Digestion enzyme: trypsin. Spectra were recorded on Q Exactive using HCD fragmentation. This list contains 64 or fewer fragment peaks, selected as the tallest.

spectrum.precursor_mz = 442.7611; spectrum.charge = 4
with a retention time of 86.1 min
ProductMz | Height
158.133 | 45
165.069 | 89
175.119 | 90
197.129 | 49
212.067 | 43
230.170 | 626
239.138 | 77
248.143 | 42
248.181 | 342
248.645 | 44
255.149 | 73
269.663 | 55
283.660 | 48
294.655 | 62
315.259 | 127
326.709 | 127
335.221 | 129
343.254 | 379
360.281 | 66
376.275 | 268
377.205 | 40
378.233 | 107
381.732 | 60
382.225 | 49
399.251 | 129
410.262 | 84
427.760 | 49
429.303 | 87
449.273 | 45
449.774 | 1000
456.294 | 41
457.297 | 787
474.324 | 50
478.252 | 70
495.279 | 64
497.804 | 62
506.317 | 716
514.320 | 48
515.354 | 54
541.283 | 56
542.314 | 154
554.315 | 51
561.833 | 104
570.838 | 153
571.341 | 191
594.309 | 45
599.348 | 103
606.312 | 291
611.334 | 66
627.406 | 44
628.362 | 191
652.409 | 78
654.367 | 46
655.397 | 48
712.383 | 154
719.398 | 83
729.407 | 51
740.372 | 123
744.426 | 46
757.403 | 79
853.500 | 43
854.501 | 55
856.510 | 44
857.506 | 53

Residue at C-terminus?
Lysine, written K.

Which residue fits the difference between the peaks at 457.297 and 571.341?
A difference of 114.044 is observed; it matches asparagine (N), residue mass 114.043.

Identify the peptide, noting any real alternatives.
(tmt)-LNNGEITQHRK(tmt), 0.99

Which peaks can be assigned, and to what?
y1+ at 376.28, y3++ at 335.22, y4++ at 399.25, y5++ at 449.77, y6++ at 506.32, y7++ at 570.84, y8++ at 599.35, b1+ at 343.25, b2+ at 457.30, b3+ at 571.34, b4+ at 628.36, b5+ at 757.40, y2-NH3+ at 515.35, y3-NH3+ at 652.41, y3-NH3++ at 326.71, y6-NH3++ at 497.80, y7-H2O++ at 561.83, b3-NH3+ at 554.32, b4-NH3+ at 611.33, b5-NH3+ at 740.37, a1+ at 315.26, a2+ at 429.30, a5+ at 729.41, whole tag at 230.17

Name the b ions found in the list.
b1, b2, b3, b4 and b5.

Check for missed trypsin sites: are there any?
The chain stayed uncut after R10, which makes 1.

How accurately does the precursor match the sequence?
The calculated m/z comes out at 442.7612, for an error of -0.2 ppm.